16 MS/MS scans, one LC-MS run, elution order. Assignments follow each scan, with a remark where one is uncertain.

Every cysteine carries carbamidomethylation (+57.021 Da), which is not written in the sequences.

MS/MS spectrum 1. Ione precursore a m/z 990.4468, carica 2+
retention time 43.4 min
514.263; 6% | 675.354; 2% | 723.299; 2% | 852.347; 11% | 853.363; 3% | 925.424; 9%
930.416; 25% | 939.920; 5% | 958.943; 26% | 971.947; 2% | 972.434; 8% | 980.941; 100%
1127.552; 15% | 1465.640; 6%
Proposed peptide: ELRDRVNEDEHEEAHT selected as M+1
Certainty: 90%
Monoisotopic mass: 1977.8777 Da | Bonds covered: 5 of 15 | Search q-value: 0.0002 | Precursor neutral mass: 1978.879 Da (M+1 peak)
Marked peaks: {"parent-H2O++": 980.941, "b_15++": 930.416, "b_9": 1127.552, "y_7": 852.347, "y_15++": 925.424, "b_4": 514.263, "y_12": 1465.640, "b_14-NH3++": 853.363, "y_6": 723.299}

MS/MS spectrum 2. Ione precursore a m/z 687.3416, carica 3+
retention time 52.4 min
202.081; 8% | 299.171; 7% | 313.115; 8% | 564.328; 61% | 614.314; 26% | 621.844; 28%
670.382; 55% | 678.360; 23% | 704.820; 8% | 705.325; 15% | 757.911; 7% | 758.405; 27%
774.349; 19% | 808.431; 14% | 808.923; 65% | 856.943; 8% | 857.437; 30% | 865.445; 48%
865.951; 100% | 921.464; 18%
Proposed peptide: SNQNTCIN[+0.9840]QRPLVSKGDK
Certainty: 85%
Monoisotopic mass: 2059.0117 Da | Bonds covered: 6 of 17 | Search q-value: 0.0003 | Precursor neutral mass: 2059.003 Da
Marked peaks: {"y_15++": 865.951, "y_14++": 808.923, "y_10++": 564.328, "y_15-NH3++": 857.437, "y_11++": 621.844, "y_13++": 758.405, "y_16-NH3++": 921.464, "b_12-H2O++": 705.325, "y_15-H2O++": 856.943, "b_2": 202.081, "b_3-NH3": 313.115}

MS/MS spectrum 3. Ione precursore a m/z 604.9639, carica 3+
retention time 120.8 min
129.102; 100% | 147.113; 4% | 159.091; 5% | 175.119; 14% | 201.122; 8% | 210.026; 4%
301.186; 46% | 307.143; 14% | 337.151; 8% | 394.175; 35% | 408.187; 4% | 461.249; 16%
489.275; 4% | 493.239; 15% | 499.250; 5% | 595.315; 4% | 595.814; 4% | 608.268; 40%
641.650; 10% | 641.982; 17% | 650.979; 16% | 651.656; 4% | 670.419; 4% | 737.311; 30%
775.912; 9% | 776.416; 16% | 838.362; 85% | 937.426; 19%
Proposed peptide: SSQTLVSTAVTEDVSCK selected as M+1
Certainty: 99%
Monoisotopic mass: 1810.8619 Da | Bonds covered: 8 of 16 | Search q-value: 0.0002 | Precursor neutral mass: 1811.870 Da (M+1 peak)
Marked peaks: {"y_1-H2O": 129.102, "y_7": 838.362, "y_5": 608.268, "y_3": 394.175, "y_6": 737.311, "y_8": 937.426, "y_4": 493.239, "y_2": 307.143, "internal VT": 201.122, "b_5-H2O": 499.250, "y_1": 147.113}

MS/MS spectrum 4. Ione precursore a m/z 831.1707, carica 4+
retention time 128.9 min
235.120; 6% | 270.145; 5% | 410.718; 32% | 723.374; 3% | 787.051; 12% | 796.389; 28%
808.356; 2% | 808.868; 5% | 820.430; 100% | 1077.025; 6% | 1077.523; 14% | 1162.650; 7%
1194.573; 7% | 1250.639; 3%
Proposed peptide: IAGDYLKGQNDKGCLIYNEPHIPPPPEQR selected as M+2
Certainty: 55%
Precursor neutral mass: 3320.654 Da (M+2 peak)
Marked peaks: {"y_7": 820.430, "y_7++": 410.718, "b_21+++": 796.389, "b_19++ isotope": 1077.523, "b_19++": 1077.025, "internal PH": 235.120, "y_6": 723.374, "b_22++": 1250.639}

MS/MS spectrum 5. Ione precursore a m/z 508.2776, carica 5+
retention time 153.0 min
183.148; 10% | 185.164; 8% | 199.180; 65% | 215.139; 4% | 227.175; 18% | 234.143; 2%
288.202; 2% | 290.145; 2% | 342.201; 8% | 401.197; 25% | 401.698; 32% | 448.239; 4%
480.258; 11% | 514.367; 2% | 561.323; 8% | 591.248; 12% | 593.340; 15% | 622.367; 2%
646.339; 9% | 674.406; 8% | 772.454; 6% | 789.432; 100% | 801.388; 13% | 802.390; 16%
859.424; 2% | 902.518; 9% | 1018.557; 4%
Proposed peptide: HTLQLILGDQYHVPFKPSVESK selected as M+1
Certainty: 90%
Monoisotopic mass: 2535.3486 Da | Bonds covered: 6 of 21 | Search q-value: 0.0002 | Precursor neutral mass: 2536.352 Da (M+1 peak)
Marked peaks: {"b_5": 593.340, "b_4": 480.258, "y_6": 646.339, "y_9": 1018.557, "y_2": 234.143, "y_15++": 859.424}

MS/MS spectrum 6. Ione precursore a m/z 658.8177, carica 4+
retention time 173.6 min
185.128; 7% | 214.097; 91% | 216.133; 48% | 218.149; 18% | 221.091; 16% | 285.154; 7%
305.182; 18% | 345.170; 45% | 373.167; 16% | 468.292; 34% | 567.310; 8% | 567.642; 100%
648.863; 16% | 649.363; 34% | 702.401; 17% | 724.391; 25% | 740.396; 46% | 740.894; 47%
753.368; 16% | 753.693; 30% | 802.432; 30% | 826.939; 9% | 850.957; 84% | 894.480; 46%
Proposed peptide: WWWEESTQKECGLHAGNLISKA selected as M+2
Certainty: 60%
Precursor neutral mass: 2631.242 Da (M+2 peak)
Marked peaks: {"y_14-NH3++": 740.894, "y_14-H2O++": 740.396, "a_2": 345.170, "y_2": 218.149, "y_3": 305.182, "y_7": 702.401, "b_2": 373.167, "y_20+++": 753.368, "internal GNL": 285.154}

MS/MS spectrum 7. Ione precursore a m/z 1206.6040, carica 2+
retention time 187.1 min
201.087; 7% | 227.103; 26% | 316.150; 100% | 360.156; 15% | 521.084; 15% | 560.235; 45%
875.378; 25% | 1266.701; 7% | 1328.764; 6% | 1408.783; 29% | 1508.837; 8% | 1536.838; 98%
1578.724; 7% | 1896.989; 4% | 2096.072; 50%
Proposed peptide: VQILLERDGELAAQPFDAEPEA selected as M+1
Certainty: 60%
Precursor neutral mass: 2411.193 Da (M+1 peak)
Marked peaks: {"y_3": 316.150, "b_14": 1536.838, "b_19": 2096.072, "internal PFDAE": 560.235, "b_13": 1408.783, "internal EP": 227.103, "y_8": 875.378, "internal PFD": 360.156, "a_14": 1508.837, "b_11": 1266.701, "y_2-H2O": 201.087}

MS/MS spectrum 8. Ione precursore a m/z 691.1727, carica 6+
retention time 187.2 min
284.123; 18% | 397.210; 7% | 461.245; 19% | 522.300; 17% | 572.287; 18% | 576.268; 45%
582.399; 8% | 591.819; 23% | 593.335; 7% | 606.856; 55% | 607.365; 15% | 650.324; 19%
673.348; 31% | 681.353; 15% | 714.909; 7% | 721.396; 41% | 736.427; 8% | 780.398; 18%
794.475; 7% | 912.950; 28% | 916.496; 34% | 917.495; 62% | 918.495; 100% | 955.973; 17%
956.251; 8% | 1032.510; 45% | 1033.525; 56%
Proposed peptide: HDLAVEAPHVLYVDESGSPEGLPVVFIHGGPGAGCDAQSR selected as M+2
Certainty: 60%
Precursor neutral mass: 4140.993 Da (M+2 peak)
Marked peaks: {"y_5": 576.268, "b_12++": 673.348, "y_18++": 912.950, "b_11++": 591.819, "y_4": 461.245, "internal PEG": 284.123, "b_14++": 780.398, "internal VEAP": 397.210}

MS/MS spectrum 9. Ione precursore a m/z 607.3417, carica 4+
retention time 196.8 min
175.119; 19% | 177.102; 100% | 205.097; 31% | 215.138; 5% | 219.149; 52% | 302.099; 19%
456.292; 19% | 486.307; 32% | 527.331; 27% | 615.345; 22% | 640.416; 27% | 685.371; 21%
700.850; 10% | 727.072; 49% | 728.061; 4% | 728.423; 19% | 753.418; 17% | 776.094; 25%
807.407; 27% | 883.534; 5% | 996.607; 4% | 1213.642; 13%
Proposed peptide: VFGATDGHKFVNGVLDKLAPALR selected as M+1
Certainty: 85%
Monoisotopic mass: 2424.3278 Da | Bonds covered: 8 of 22 | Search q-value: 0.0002 | Precursor neutral mass: 2425.338 Da (M+1 peak)
Marked peaks: {"internal FG-CO": 177.102, "a_2": 219.149, "y_21+++": 727.072, "internal FG": 205.097, "y_6": 640.416, "y_5": 527.331, "y_22+++": 776.094, "y_4": 456.292, "y_1": 175.119, "y_8": 883.534, "y_9": 996.607}

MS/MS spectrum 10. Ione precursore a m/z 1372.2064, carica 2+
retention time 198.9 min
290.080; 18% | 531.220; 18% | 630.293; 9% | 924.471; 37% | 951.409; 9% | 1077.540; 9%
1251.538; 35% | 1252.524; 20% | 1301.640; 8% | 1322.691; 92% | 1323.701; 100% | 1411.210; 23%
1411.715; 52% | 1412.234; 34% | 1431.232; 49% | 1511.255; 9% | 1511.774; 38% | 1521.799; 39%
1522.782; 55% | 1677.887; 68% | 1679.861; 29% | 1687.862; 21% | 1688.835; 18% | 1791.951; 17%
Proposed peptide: CEIQVSYAIGVAQPTSISINTFGTGK selected as M+2
Certainty: 65%
Alternatives: CEIQVSYAIGVAQPTSISLNTFGTGK selected as M+2 (25%)
The I/L forms fit the peaks equally well.
Precursor neutral mass: 2742.398 Da (M+2 peak)
Marked peaks (first sequence): {"y_13 isotope": 1323.701, "y_13": 1322.691, "y_17": 1677.887, "y_15": 1521.799, "y_9": 924.471, "b_4": 531.220, "b_2": 290.080, "b_5": 630.293, "b_8": 951.409}

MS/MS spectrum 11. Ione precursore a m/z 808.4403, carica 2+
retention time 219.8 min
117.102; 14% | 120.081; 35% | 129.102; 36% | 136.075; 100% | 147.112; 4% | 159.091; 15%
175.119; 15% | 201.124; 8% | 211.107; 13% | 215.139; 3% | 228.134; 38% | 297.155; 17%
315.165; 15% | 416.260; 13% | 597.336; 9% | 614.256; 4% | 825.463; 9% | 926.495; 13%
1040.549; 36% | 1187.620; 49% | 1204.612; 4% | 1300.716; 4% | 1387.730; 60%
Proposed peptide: VQSLFNTYFVGLAR selected as M+1
Certainty: 99%
Monoisotopic mass: 1613.8566 Da | Bonds covered: 8 of 13 | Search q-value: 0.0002 | Precursor neutral mass: 1614.866 Da (M+1 peak)
Marked peaks: {"immonium Y": 136.075, "y_12": 1387.730, "y_10": 1187.620, "b_2": 228.134, "y_9": 1040.549, "immonium F": 120.081, "b_3-H2O": 297.155, "y_1": 175.119, "b_3": 315.165, "y_4": 416.260, "y_8": 926.495, "b_2-NH3": 211.107, "y_7": 825.463, "internal SL": 201.124, "y_11": 1300.716}

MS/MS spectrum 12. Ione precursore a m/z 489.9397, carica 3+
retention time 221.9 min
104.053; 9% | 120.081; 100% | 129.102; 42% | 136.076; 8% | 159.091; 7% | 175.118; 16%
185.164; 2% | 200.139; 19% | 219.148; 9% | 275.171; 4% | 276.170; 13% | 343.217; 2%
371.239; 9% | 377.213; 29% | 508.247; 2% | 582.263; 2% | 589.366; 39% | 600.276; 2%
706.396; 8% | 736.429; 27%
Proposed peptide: QMGLSTLFVLTTR selected as M+1
Certainty: 70%
Alternatives: QM[+15.9949]GLATLFVLTTR selected as M+1 (15%)
The fragments do not clearly separate these candidates.
Precursor neutral mass: 1466.797 Da (M+1 peak)
Marked peaks (first sequence): {"immonium F": 120.081, "y_5": 589.366, "y_3": 377.213, "y_6": 736.429, "y_1": 175.118, "y_2": 276.170, "immonium M": 104.053, "b_6-H2O": 600.276}

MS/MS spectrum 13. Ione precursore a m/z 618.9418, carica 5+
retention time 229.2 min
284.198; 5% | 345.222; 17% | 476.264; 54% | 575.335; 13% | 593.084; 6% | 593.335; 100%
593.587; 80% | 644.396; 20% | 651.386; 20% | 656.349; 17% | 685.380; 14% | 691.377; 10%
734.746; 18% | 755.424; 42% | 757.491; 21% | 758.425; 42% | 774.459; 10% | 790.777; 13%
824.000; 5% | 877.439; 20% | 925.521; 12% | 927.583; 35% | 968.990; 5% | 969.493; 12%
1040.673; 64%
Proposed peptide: MRTPLGVIGIIYESRPNVTIDAASLCLK selected as M+3
Certainty: 60%
Precursor neutral mass: 3089.673 Da (M+3 peak)
Marked peaks: {"b_7": 755.424, "y_8": 877.439, "b_6": 656.349, "b_9": 925.521, "y_17++ isotope": 969.493, "y_6": 691.377, "y_17++": 968.990}

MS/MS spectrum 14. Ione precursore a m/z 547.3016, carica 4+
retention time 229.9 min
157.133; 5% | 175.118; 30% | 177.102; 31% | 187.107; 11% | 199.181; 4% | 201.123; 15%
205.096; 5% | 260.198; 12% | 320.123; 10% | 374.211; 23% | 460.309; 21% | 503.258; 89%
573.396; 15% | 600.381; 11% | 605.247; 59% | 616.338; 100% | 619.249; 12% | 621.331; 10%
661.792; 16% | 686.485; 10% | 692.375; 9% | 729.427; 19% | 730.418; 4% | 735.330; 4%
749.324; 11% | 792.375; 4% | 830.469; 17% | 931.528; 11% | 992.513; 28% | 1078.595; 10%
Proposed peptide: IIHAADATGAAIFTTLLEQAR selected as M+3
Certainty: 99%
Monoisotopic mass: 2182.1746 Da | Bonds covered: 11 of 20 | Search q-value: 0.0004 | Precursor neutral mass: 2185.177 Da (M+3 peak)
Marked peaks: {"y_5": 616.338, "y_4": 503.258, "y_1": 175.118, "b_11": 992.513, "y_3": 374.211, "y_6": 729.427, "y_7": 830.469, "y_8": 931.528, "y_9": 1078.595, "b_6": 621.331, "b_7": 692.375, "a_2": 199.181}

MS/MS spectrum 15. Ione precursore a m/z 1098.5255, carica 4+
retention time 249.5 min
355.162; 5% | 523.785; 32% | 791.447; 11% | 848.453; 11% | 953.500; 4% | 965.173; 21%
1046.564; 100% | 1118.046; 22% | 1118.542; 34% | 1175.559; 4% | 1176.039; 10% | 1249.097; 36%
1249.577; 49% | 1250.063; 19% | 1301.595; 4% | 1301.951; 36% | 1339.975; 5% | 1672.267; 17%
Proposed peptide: ETAALGAWLIHYSTDYVFDGSGSQRWEETAPTGPLSVYGR selected as M+3
Certainty: 40%
Alternatives: ETAALGAWLIHYSTDYVFDGSGSQ[+0.9840]RWEETAPTGPLSVYGR selected as M+2 (15%)
Either deamidation, or the instrument picked a heavier isotope.
Precursor neutral mass: 4390.073 Da (M+3 peak)
Marked peaks (first sequence): {"y_10": 1046.564, "y_23++": 1249.097, "y_21++ isotope": 1118.542, "y_10++": 523.785, "y_21++": 1118.046, "y_7": 791.447, "y_8": 848.453, "b_4-H2O": 355.162, "y_22++": 1175.559}

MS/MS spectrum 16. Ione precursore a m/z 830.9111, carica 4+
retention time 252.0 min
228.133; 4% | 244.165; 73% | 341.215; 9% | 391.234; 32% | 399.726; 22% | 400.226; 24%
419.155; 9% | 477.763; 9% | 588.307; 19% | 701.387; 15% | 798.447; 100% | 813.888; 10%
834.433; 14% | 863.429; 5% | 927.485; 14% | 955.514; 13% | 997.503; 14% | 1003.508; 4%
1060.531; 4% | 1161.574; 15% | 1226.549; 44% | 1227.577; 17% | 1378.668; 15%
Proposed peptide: DAYSIEELKTLDVILTCQGGDYTNEVFPK selected as M+2
Certainty: 60%
Precursor neutral mass: 3319.615 Da (M+2 peak)
Marked peaks: {"y_2": 244.165, "y_11": 1226.549, "y_3": 391.234, "b_12": 1378.668, "b_21++": 1161.574, "y_7": 834.433, "y_8": 997.503, "b_4-H2O": 419.155}

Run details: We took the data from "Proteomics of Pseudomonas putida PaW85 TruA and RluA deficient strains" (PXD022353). Species: Pseudomonas putida KT2440. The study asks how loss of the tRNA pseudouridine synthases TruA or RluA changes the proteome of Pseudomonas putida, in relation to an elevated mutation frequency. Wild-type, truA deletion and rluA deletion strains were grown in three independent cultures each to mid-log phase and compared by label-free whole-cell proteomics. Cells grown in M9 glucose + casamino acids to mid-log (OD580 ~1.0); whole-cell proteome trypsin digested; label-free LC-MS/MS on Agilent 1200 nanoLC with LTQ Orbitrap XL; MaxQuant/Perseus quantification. Sample conditions: strain: PaW85 (KT2440 isogenic); material: whole cells; genotype: truA deletion; medium: M9 glucose + casamino acids; time: mid-log phase. Cleavage enzyme: trypsin. The instrument used was LTQ Orbitrap XL.